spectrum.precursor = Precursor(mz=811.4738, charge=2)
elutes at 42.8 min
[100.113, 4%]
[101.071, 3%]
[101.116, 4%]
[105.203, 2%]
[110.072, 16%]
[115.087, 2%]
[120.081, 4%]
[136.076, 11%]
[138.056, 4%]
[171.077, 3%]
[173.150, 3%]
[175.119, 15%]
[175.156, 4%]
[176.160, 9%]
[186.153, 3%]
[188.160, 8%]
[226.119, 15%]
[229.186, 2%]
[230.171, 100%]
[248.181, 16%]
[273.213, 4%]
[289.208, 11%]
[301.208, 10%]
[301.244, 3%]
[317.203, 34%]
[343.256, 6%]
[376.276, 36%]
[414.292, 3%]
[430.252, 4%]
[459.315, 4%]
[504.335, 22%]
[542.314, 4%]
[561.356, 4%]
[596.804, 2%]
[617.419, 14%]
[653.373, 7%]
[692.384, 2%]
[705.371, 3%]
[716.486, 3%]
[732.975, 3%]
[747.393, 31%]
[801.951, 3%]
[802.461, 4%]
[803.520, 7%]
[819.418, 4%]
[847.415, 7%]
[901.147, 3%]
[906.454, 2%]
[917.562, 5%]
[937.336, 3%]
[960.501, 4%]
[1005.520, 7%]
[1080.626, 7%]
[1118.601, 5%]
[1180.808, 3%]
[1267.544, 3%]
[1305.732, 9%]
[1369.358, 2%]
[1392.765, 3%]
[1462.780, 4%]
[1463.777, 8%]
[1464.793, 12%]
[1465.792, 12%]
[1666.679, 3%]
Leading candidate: [+229.1629]-SPQYNSVIQK[+229.1629]
How sure: secure, 99%
Alternatives: none found
Mods: a TMT 6/10/11-plex tag on the N-terminus and a TMT 6/10/11-plex tag on K10
Mass error: +5.5 ppm
Intensity explained: 54%
Bonds covered: 8 of 9
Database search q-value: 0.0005
Taxon: Oreochromis niloticus
Precursor neutral mass: 1620.933 Da
Order not fixed by the main ion series: P2-Q3
Identified fragments:
m/z 101.071: imm. Q
m/z 136.076: imm. Y
m/z 230.171: whole tag
m/z 289.208: a1+
m/z 317.203: b1+
m/z 376.276: y1+
m/z 504.335: y2+
m/z 542.314: b3+
m/z 617.419: y3+
m/z 653.373: y9++
m/z 705.371: b4+
m/z 716.486: y4+
m/z 802.461: parent-H2O++
m/z 803.520: y5+
m/z 819.418: b5+
m/z 906.454: b6+
m/z 917.562: y6+
m/z 1005.520: b7+
m/z 1080.626: y7+
m/z 1118.601: b8+
m/z 1305.732: y9+

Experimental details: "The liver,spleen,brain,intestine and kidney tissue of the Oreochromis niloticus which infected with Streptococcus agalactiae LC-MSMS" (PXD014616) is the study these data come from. The sample analysed here came from Oreochromis niloticus niloticus. The sample: fraction: 5. Protease: trypsin. Spectra were recorded on Q Exactive using HCD fragmentation.